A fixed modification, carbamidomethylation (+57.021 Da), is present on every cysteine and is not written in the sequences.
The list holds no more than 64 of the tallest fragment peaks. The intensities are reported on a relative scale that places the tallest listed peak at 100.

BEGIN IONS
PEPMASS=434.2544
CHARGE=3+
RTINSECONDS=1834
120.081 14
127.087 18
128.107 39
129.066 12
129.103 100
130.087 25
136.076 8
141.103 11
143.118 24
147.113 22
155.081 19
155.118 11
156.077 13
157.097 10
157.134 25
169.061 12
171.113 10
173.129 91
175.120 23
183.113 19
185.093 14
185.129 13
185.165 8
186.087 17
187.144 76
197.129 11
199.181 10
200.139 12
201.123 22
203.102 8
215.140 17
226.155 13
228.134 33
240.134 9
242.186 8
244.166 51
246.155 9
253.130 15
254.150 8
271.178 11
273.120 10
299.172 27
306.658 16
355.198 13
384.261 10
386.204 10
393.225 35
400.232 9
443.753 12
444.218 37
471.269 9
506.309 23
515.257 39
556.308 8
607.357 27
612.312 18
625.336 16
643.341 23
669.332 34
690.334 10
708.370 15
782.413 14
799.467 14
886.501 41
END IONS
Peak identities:
147.113,y1
244.166,y2
799.467,y8
886.501,y9
443.753,y9 2+
201.123,b2
129.103,y1-H2O
130.087,y1-NH3
226.155,y2-H2O
355.198,y3-H2O
183.113,b2-H2O
173.129,a2
186.087,internal GGA
273.120,internal SGGA
299.172,internal GGAL
Candidate peptides:
#1 VTTLSGGALKEPK (0.90)
Formula: C57H101N15O19
Monoisotopic mass: 1299.7398 Da
Matched intensity: 36%
Bond coverage: 5 of 12
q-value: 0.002
Measured neutral mass: 1299.741 Da

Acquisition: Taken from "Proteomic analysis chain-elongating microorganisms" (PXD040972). Sample details: organism: Clostridium kluyveri-dominated enrichment culture; material: cell pellet; medium: mineral medium. enzyme=trypsin. Fragmentation by HCD; spectra measured on Q Exactive.